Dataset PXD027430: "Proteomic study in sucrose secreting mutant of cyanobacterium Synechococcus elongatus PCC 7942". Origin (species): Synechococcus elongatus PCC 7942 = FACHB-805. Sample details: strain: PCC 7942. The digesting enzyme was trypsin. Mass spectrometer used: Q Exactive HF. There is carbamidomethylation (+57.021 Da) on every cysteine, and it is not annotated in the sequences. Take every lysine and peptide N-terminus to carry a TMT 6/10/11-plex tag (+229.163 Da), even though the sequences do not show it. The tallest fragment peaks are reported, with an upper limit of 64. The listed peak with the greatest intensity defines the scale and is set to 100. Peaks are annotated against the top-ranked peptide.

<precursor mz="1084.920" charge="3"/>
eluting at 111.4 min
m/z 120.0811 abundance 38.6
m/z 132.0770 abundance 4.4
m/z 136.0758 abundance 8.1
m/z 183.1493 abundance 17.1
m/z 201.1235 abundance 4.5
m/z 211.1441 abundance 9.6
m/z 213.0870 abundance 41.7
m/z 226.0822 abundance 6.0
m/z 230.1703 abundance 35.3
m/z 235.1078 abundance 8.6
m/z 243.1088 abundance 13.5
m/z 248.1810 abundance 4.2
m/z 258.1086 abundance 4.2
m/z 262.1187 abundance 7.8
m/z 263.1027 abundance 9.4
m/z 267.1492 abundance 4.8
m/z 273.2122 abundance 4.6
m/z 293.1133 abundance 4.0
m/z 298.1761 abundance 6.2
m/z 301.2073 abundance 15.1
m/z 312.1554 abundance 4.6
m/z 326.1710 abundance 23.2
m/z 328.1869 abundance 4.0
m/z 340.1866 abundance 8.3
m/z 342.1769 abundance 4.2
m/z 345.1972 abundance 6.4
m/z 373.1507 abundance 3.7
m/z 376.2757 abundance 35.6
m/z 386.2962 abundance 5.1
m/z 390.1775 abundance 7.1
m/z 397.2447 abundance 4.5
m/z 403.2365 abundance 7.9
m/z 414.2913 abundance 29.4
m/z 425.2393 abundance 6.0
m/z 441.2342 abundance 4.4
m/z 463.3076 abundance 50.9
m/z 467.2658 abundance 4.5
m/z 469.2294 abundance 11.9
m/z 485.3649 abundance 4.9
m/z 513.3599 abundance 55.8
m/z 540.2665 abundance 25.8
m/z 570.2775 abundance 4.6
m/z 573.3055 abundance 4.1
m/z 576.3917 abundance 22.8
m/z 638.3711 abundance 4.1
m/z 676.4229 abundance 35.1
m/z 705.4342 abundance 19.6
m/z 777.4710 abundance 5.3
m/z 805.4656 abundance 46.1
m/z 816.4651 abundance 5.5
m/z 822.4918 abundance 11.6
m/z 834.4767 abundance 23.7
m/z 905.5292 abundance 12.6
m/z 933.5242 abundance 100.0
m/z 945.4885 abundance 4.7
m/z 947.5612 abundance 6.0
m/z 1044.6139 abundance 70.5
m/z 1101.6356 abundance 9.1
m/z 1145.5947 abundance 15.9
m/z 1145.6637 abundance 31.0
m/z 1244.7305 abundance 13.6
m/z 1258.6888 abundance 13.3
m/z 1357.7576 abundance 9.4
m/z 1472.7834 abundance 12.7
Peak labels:
ion	m/z
y1 +K	376.2757
y2 +S	463.3076
y3 +I	576.3917
y4 +E	705.4342
y5 +E	834.4767
y6 +I	947.5612
y7 +P	1044.6139
y8 +T	1145.6637
y9 +V	1244.7305
b1 +A	301.2073
b2 +L	414.2913
b3 +V	513.3599
b4 +Y	676.4229
b5 +E	805.4656
b6 +Q	933.5242
b8 +PD	1145.5947
b9 +L	1258.6888
b10 +V	1357.7576
b11 +D	1472.7834
y5-H2O	816.4651
a1	273.2122
a2	386.2962
a3	485.3649
a5	777.4710
a6	905.5292
PI-CO internal	183.1493
VT internal	201.1235
PI internal	211.1441
PD internal	213.0870
DF-CO internal	235.1078
NQ internal	243.1088
EQ internal	258.1086
FN internal	262.1187
DF internal	263.1027
YE internal	293.1133
VTP internal	298.1761
PDL internal	326.1710
DLV internal	328.1869
PIE internal	340.1866
NQV internal	342.1769
FNQ internal	390.1775
PDLV internal	425.2393
TPIE internal	441.2342
PIEE internal	469.2294
PDLVD internal	540.2665
F immonium	120.0811
Y immonium	136.0758
cleaved tag	230.1703
Peptide call: ALVYEQPDLVDFFNQVTPIEEISK - confident
Modified residues: only the fixed ones
Theoretical neutral mass: 3251.7371 Da
Intensity explained: 91%
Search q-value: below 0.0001
Neutral mass: 3251.738 Da
Residues whose order the peaks leave open: P7-D8, F12-Q15